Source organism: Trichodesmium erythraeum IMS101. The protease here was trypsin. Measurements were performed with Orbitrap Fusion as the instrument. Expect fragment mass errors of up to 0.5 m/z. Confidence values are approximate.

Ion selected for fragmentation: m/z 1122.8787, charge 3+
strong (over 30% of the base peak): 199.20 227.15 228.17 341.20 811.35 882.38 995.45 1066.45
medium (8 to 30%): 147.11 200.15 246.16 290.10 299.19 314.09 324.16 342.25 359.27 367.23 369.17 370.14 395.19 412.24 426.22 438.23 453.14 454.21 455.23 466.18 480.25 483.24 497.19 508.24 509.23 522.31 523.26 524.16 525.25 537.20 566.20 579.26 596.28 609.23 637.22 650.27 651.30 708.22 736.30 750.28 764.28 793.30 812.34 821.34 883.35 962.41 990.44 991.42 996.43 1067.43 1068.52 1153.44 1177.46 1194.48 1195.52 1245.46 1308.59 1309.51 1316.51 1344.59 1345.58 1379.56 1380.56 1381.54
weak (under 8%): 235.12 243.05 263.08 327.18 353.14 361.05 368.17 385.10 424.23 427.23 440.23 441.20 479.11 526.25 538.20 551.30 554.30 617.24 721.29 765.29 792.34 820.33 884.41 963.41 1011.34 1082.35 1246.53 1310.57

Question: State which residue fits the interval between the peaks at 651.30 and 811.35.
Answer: Between the peaks lies a gap of 160.05, matching cysteine (C) with carbamidomethylation, for which the residue mass is 160.03.

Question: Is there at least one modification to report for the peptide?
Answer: Yes. Modification(s): oxidation on M15, oxidation on M17 and carbamidomethylation on C26.

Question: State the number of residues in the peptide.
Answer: It has 31 residues.

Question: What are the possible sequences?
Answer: LINLAAAEGHPSAVM[+15.9949]DM[+15.9949]SFANQALAC[+57.0215]EYLVK
Assignment confidence: confident, 99%
Close rivals: n/a

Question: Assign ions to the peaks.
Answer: 147.11 -> y1, 246.16 -> y2, 359.27 -> y3, 522.31 -> y4, 651.30 -> y5, 811.35 -> y6, 882.38 -> y7, 995.45 -> y8, 1066.45 -> y9, 1194.48 -> y10, 1308.59 -> y11, 1379.56 -> y12, 227.15 -> b2, 341.20 -> b3, 525.25 -> b5, 263.08 -> b5 2+, 596.28 -> b6, 990.44 -> b10, 1344.59 -> b14, 228.17 -> y2-H2O, 793.30 -> y6-H2O, 324.16 -> b3-NH3, 508.24 -> b5-NH3, 579.26 -> b6-NH3, 650.27 -> b7-NH3, 199.20 -> a2, 426.22 -> a4, 1177.46 -> b23-H2O 2+ or y10-NH3, 523.26 -> y4 isotope, 526.25 -> b5 isotope, 812.34 -> y6 isotope, 883.35 -> y7 isotope, 991.42 -> b10 isotope, 996.43 -> y8 isotope, 1067.43 -> y9 isotope, 1195.52 -> y10 isotope, 1309.51 -> y11 isotope, 1345.58 -> b14 isotope, 1380.56 -> y12 isotope

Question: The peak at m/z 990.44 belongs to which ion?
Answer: Assignment for m/z 990.44: b10, i.e. the first 10 residues (LINLAAAEGH), charge 1+.

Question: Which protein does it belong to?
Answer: Adenosylhomocysteinase (ahcY, Q111K6), residues 345 to 375.

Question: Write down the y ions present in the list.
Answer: y1, y2, y3, y4, y5, y6, y7, y8, y9, y10, y11 and y12.

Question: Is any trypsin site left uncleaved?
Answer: Zero.